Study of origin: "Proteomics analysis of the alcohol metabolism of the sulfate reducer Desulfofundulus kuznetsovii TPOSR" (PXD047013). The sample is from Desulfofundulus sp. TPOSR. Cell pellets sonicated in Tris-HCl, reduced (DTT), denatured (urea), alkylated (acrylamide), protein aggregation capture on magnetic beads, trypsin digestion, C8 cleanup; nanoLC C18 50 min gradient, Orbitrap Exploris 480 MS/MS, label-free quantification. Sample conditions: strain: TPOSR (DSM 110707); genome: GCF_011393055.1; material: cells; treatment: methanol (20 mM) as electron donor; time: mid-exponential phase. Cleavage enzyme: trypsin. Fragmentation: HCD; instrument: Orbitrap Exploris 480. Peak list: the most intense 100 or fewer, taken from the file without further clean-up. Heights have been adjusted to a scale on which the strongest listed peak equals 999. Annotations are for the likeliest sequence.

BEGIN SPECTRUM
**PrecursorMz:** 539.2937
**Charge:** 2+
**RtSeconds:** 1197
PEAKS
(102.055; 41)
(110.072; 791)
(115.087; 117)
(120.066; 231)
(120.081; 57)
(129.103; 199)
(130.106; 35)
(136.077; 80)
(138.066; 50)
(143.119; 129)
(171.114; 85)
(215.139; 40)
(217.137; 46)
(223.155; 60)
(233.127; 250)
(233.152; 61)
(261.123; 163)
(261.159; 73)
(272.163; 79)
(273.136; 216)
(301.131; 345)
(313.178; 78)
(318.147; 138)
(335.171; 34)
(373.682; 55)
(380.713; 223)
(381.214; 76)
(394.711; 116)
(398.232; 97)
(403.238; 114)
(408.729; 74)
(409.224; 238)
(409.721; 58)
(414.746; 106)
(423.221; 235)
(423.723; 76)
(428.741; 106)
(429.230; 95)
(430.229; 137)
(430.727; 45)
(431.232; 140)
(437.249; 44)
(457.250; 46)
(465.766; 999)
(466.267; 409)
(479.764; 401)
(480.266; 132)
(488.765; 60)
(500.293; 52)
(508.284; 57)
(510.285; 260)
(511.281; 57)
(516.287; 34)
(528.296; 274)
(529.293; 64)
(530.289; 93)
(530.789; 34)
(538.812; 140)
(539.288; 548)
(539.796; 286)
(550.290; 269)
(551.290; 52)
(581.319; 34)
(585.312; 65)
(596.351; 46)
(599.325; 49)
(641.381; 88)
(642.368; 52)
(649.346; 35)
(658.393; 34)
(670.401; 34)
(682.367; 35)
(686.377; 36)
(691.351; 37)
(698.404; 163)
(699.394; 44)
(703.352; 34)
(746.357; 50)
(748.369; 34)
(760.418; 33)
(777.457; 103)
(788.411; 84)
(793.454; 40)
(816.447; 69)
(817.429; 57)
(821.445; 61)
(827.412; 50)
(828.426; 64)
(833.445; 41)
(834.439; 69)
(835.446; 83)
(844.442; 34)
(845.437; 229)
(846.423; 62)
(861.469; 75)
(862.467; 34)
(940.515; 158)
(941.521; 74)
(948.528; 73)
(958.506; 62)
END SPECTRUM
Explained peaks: y1 +T at 120.066, y2 +L at 233.152, y5 +PYG at 550.290, y7 +KV at 777.457, y8 +Y at 940.515, b2 +HY at 301.131, b3 +K at 429.230, b4 +V at 528.296, b5^2 +P at 313.178, b6 +Y at 788.411, b6^2 at 394.711, b7 +G at 845.437, b7^2 at 423.221, b8 +L at 958.506, b8^2 at 479.764, y1-18 at 102.055, y2-18 at 215.139, y3-18 at 272.163, y7-17 at 760.418, y7-17^2 at 380.713, b4-18 at 510.285, b7-18 at 827.412, a2 at 273.136, parent-18^2 at 530.289, int. GL-28 at 143.119, int. GL at 171.114, int. PY at 261.123, int. PYG at 318.147, int. PYGL at 431.232, imm. H at 110.072, imm. Y at 136.077, y7-17^2 iso1 at 381.214, b7^2 iso1 at 423.723, b8^2 iso1 at 480.266, parent-18^2 iso1 at 530.789, y5 iso1 at 551.290, y8 iso1 at 941.521
Peptide: HYKVPYGLT
Confidence in the match: 99%
Modifications: none
Monoisotopic mass: 1076.5655 Da
Mass error: +6.8 ppm
Intensity explained: 47%
Bonds covered: 8 of 8
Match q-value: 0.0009
Protein: 2Fe-2S iron-sulfur cluster binding domain-containing protein (SAMN02745219_03088, A0A1M6L940)
Position in protein: 16-24
Observed mass: 1076.573 Da
Termini: one end was not made by the enzyme
Order taken from the database: none